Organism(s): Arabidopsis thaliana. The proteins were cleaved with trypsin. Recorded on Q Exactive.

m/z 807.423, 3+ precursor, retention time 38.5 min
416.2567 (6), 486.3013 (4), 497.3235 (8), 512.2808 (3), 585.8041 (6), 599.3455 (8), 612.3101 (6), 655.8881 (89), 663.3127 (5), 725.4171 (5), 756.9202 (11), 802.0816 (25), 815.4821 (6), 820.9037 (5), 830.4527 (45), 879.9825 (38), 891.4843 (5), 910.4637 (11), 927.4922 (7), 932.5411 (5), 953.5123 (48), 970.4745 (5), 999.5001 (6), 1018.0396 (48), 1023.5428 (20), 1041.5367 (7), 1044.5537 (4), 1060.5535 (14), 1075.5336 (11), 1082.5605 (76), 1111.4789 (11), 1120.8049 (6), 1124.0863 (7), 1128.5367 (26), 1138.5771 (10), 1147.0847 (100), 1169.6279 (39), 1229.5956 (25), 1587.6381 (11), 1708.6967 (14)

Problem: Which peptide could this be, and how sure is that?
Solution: KQEEFVFSDIPERPVPSLFR, probability 90%

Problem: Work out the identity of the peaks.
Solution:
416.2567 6 none
486.3013 4 y8++
497.3235 8 none
512.2808 3 none
585.8041 6 none
599.3455 8 y10++
612.3101 6 b10++
655.8881 89 y11++
663.3127 5 none
725.4171 5 none
756.9202 11 y13++
802.0816 25 none
815.4821 6 y7
820.9037 5 none
830.4527 45 y14++
879.9825 38 y15++
891.4843 5 none
910.4637 11 none
927.4922 7 none
932.5411 5 none
953.5123 48 y16++
970.4745 5 none
999.5001 6 none
1018.0396 48 y17++
1023.5428 20 none
1041.5367 7 b18-NH3++
1044.5537 4 none
1060.5535 14 none
1075.5336 11 none
1082.5605 76 y18++
1111.4789 11 none
1120.8049 6 none
1124.0863 7 none
1128.5367 26 none
1138.5771 10 none
1147.0847 100 none
1169.6279 39 none
1229.5956 25 none
1587.6381 11 none
1708.6967 14 none

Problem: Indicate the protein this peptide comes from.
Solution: Puromycin-sensitive aminopeptidase (AXX17_At1g57210, A0A178W810), residues 619 to 638.

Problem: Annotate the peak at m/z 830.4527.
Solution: The peak at m/z 830.4527 belongs to y14++, i.e. the last 14 residues (FSDIPERPVPSLFR), charge 2+.